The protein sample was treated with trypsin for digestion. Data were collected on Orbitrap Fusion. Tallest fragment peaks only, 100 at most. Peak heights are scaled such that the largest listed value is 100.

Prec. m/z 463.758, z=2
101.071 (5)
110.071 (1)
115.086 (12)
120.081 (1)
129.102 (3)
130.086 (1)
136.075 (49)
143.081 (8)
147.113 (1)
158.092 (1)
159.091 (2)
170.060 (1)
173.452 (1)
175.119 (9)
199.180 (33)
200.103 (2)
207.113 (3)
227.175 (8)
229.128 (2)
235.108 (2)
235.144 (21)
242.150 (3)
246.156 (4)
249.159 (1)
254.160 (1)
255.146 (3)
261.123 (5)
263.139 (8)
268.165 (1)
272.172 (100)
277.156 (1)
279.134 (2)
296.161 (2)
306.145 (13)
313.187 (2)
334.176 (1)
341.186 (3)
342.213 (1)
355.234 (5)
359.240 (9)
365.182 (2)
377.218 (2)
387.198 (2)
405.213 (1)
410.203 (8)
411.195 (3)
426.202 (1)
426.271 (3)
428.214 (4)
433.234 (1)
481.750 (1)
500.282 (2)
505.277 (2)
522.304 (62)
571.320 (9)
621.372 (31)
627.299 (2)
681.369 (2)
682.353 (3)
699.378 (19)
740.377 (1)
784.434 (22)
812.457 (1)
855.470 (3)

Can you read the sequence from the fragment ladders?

The precursor m/z of 463.758 at charge 2+ translates to a neutral mass of 925.501 Da.

y ions in order from the C-terminus, measured from water plus a proton (19.018):
y1 175.119: +156.101 = R
y2 246.156: +71.037 = A
y3 359.240: +113.084 = L/I
y4 522.304: +163.064 = Y
y5 621.372: +99.068 = V
y6 784.434: +163.062 = Y
y7 855.470: +71.036 = A
Difference between MH+ and the last y ion: 71.04 = A

b series from the N-terminal end, starting value H+ (1.007):
b2 143.081: +142.074 = perhaps A + A
b3 306.145: +163.064 = Y
b4 405.213: +99.068 = V

The peptide assignment is AAYVYLAR, for which the calculated mass is 925.502 Da. Caveat: nothing in these steps tells L from I.

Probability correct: 99%
Peaks accounted for:
- a2, 115.086
- Imm-Y, 136.075
- b2, 143.081
- y1-NH3, 158.092
- y1, 175.119
- internal-AY-CO, 207.113
- y2-NH3, 229.128
- internal-AY, 235.108
- internal-YV-CO, 235.144
- y2, 246.156
- internal-YL-CO, 249.159
- internal-YV, 263.139
- internal-YL, 277.156
- b3, 306.145
- internal-AYV, 334.176
- y3-NH3, 342.213
- y3, 359.240
- a4, 377.218
- b4-H2O, 387.198
- b4, 405.213
- internal-YVY, 426.202
- y4-NH3, 505.277
- y4, 522.304
- y5, 621.372
- y6, 784.434
- y7, 855.470
Apparently also in the isolation window: LIQALDPR (2+, m/z 463.28): b2 227.175, y2 272.172, b3 355.234, b4 426.271, y4 500.282, y5 571.320, y6 699.378, y7 812.457